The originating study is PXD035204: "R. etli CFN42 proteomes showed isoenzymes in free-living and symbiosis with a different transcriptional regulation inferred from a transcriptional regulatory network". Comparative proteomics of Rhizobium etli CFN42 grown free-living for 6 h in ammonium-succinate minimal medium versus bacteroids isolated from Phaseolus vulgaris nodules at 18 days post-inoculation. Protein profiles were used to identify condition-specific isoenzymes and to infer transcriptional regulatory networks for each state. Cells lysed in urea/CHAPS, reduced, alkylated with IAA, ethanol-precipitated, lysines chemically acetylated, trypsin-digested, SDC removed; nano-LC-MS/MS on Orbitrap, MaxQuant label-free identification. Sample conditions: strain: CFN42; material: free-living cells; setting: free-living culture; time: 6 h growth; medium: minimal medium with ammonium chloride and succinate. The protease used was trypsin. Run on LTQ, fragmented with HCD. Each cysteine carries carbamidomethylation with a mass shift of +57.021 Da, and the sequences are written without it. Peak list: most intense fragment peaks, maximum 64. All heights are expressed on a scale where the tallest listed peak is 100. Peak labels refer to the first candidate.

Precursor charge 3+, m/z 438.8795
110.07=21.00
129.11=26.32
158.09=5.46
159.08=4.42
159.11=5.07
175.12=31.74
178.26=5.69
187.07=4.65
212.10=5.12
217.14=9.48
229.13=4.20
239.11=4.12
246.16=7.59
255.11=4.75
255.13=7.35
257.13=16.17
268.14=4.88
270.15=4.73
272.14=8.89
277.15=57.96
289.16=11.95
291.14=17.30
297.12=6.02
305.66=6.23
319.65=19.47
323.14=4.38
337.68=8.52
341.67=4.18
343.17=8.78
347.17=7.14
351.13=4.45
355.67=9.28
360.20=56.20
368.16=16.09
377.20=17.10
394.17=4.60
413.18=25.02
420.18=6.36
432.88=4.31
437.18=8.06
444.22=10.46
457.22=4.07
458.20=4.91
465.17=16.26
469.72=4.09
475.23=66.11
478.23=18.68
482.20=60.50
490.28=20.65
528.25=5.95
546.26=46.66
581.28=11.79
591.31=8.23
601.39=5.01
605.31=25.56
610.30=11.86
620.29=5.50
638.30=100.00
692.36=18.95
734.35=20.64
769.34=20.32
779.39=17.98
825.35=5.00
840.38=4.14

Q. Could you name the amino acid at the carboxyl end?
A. The residue is arginine (R).

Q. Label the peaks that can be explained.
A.
| m/z | ion |
|---|---|
| 175.12 | y(1) +R |
| 246.16 | y(2) +A |
| 377.20 | y(3) +M |
| 490.28 | y(4) +I |
| 605.31 | y(5) +D |
| 734.35 | y(6) +E |
| 343.17 | b(3) +GRE |
| 444.22 | b(4) +T |
| 581.28 | b(5) +H |
| 291.14 | b(5)²⁺ |
| 355.67 | b(6)²⁺ +E |
| 825.35 | b(7) +D |
| 413.18 | b(7)²⁺ |
| 469.72 | b(8)²⁺ +I |
| 158.09 | y(1)-NH3 |
| 229.13 | y(2)-NH3 |
| 432.88 | p-H2O³⁺ |
| 368.16 | internal ETH |
| 110.07 | imm(H) |

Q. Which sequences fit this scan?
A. GRETHEDIMAR
Assignment confidence: firm
Alternative assignments: none close
Probably mixed in: VSTISSER, charge 2, m/z 439.73; its peaks: y(4) 478.23, y(5) 591.31, y(6) 692.36, y(7) 779.39